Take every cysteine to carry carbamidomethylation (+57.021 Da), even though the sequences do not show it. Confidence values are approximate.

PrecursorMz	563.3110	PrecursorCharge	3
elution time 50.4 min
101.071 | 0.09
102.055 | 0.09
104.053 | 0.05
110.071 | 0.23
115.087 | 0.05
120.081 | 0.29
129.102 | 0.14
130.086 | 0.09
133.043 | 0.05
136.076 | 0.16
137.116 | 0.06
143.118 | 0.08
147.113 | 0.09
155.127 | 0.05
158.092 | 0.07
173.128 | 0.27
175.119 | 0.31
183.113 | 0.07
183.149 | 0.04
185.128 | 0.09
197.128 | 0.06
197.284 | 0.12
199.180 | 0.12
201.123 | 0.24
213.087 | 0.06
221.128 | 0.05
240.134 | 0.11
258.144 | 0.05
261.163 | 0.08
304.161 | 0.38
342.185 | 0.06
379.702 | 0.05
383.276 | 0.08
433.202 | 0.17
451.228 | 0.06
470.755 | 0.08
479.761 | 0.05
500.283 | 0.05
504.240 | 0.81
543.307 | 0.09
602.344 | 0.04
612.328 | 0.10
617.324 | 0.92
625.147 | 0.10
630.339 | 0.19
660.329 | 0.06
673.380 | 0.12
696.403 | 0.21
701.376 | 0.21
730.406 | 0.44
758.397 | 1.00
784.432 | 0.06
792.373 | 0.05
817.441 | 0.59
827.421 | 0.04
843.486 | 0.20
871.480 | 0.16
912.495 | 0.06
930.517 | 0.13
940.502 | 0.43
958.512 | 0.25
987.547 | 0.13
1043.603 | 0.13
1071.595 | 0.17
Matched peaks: 758.397 (b(7)); 617.324 (y(5)); 504.240 (y(4)); 817.441 (y(7)); 730.406 (y(6)); 940.502 (b(9)-H2O); 304.161 (y(2)); 175.119 (y(1)); 173.128 (LS-CO internal); 958.512 (b(9)); 201.123 (LS internal); 701.376 (b(6)); 843.486 (a(8)); 630.339 (b(5)); 1071.595 (b(10)); 433.202 (y(3)); 871.480 (b(8)); 1043.603 (a(10)); 930.517 (y(8)); 987.547 (y(9)); 673.380 (a(6)); 240.134 (GLS-H2O internal); 612.328 (b(5)-H2O); 543.307 (b(4)); 185.128 (LA internal); 102.055 (imm. E); 383.276 (b(3)); 470.755 (b(9)-H2O++); 183.113 (LS-H2O internal); 158.092 (y(1)-NH3); 342.185 (b(6)-H2O++); 379.702 (b(7)++); 133.043 (imm. C(cam)); 258.144 (GLS internal); 479.761 (b(9)++); 602.344 (a(5))
Peptide: RIICSAGLSLLAEER (99%)
Modifications: only the fixed ones
Molecular formula: C71H126N22O23S
Theoretical neutral mass: 1686.9087 Da
Species: Homo sapiens
Precursor neutral mass: 1686.911 Da

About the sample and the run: The sample was sourced from Homo sapiens. Enzyme: trypsin. Frag. method: HCD.